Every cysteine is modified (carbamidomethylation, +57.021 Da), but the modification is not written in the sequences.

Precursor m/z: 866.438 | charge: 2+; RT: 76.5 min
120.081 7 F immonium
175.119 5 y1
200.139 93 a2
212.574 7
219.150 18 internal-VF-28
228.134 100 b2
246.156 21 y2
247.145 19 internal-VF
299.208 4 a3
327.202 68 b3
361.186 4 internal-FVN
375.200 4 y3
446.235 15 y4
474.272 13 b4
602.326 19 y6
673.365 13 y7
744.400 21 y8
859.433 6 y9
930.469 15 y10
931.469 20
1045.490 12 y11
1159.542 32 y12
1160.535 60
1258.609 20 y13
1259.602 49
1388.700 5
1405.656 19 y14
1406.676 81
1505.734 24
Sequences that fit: {"NIVFVNDADAAGVAEAR": 0.99}
PTMs: none; Molecular formula: C74H118N22O26; Calculated monoisotopic mass: 1730.8588 Da; Share of listed intensity explained: 68%; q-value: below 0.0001

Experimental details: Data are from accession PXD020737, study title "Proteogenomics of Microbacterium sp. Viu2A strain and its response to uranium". Derived from Microbacterium sp. Sample conditions: strain: Viu2A. The protease used was trypsin. Measurements were performed with Q Exactive HF as the instrument.